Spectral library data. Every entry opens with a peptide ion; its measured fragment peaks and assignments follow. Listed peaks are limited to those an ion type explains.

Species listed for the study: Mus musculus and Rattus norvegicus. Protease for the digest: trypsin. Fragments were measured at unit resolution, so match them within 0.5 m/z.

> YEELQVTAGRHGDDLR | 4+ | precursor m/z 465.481
265.13 143 a2
288.24 277 y2
293.07 141 b2
366.67 240 y10 3+
403.29 39 y3
422.26 56 b3
432.34 95 b7 2+
498.94 478 y9 2+
517.10 410 b4-H2O or y14-H2O 3+
523.09 520 y14 3+
524.81 136 b14 3+
535.35 40 b4
536.31 19 b4 M+1
549.47 999 y10 2+
599.06 330 y11 2+
663.30 213 b5
664.43 25 b5 M+1
762.44 46 b6
763.40 21 b6 M+1
P(correct): 0.99